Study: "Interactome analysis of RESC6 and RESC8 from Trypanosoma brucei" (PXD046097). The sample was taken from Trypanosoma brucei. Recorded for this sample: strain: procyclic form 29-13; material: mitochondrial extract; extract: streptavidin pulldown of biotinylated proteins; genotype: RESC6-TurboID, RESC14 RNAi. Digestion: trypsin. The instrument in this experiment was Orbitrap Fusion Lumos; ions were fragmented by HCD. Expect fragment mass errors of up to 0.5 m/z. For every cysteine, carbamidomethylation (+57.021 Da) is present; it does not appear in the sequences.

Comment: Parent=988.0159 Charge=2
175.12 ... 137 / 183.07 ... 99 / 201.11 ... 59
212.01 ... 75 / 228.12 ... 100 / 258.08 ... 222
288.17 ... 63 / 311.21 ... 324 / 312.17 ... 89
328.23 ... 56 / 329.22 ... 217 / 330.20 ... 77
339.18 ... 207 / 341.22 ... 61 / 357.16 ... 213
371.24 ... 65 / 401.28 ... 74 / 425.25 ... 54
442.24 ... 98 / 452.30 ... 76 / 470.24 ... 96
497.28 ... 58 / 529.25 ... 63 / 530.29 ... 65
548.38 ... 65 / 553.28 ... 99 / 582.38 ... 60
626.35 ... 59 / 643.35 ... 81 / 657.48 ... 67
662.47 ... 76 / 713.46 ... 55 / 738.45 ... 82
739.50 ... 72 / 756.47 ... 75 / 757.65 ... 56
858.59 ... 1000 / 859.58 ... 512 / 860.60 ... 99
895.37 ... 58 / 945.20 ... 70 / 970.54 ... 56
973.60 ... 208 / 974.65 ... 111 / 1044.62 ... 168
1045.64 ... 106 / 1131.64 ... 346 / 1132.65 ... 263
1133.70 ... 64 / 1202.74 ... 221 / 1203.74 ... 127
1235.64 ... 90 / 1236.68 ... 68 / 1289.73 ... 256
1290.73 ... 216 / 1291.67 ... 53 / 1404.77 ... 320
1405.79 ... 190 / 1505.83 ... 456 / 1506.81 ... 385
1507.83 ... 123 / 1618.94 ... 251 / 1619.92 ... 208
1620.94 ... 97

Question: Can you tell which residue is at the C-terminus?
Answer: Arginine, symbol R.

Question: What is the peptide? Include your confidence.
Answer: EAGVLTDSASADPVNFILR
Match probability: 99%

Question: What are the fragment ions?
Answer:
175.12  y1
183.07  b2-H2O
201.11  b2
258.08  b3
288.17  y2
329.22  a4
339.18  b4-H2O
357.16  b4
401.28  y3
442.24  a5
452.30  b5-H2O
470.24  b5
530.29  y4-H2O
548.38  y4
553.28  b6-H2O
662.47  y5
756.47  b8-NH3
858.59  y7
859.58  y7 isotope
973.60  y8
974.65  y8 isotope
1044.62  y9
1045.64  y9 isotope
1131.64  y10
1132.65  y10 isotope
1202.74  y11
1203.74  y11 isotope
1289.73  y12
1290.73  y12 isotope
1404.77  y13
1405.79  y13 isotope
1505.83  y14
1506.81  y14 isotope
1618.94  y15
1619.92  y15 isotope

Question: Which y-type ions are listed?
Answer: y1, y2, y3, y4, y5, y7, y8, y9, y10, y11, y12, y13, y14 and y15.

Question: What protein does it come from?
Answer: Lipoate-protein ligase, putative (Tb08.12O16.190, Q57YG7), residues 227 to 245.